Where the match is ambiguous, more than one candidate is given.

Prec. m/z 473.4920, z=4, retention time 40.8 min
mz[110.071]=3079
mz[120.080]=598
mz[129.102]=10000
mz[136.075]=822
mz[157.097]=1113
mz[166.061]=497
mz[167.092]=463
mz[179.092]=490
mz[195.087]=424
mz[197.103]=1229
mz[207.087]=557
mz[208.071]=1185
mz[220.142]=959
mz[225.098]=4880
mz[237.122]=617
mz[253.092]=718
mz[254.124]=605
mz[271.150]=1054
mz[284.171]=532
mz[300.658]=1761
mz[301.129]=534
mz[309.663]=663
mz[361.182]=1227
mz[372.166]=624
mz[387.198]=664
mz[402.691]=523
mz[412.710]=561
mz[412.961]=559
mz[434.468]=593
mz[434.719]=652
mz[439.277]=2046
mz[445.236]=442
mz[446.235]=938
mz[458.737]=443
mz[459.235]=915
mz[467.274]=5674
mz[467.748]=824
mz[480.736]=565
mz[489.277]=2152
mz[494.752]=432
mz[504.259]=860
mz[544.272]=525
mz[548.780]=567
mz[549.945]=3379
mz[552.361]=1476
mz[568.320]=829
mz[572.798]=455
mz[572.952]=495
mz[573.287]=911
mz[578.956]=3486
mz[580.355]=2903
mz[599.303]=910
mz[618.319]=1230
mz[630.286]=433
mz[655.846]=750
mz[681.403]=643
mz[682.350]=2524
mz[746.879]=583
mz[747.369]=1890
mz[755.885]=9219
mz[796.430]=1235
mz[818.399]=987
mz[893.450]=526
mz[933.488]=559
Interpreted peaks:
361.182 y3 +REG
489.277 y4 +K
618.319 y5 +E
309.663 y5^2
818.399 y7 +AE
682.350 y11^2
755.885 y12^2 +F
504.259 y12^3
549.945 y13^3 +H
412.710 y13^4
578.956 y14^3 +S
434.468 y14^4
459.235 y15^4 +V
157.097 b2 +GV
480.736 b8^2
572.798 b10^2 +LA
300.658 y5-H2O^2
746.879 y12-H2O^2
129.102 a2
197.103 int SH-CO
207.087 int SH-H2O
225.098 int SH
372.166 int SHF
110.071 immonium H
120.080 immonium F
412.961 y13^4 13C
434.719 y14^4 13C
Interpretation: GVSHFFRELAEEKREG, probability 99%
PTMs: none
Molecular formula: C83H127N25O26
Error: +0.3 ppm
Share of listed intensity explained: 61%
Bond coverage: 11 of 15
Source protein: Ferritin light chain (FTL, P02792)
Species: Homo sapiens
Observed mass: 1889.939 Da
Order taken from the database: F6-E8, R14-G16

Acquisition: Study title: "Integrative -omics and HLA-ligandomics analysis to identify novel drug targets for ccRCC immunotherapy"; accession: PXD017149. The material is from Homo sapiens. Sample conditions: material: tumor tissue; clinical group: clear cell renal cell carcinoma; extract: HLA class II peptides (Tü39 and L243 immunoprecipitation). The peptides were not produced by a protease digestion step. MS instrument: LTQ Orbitrap | fragmentation: HCD.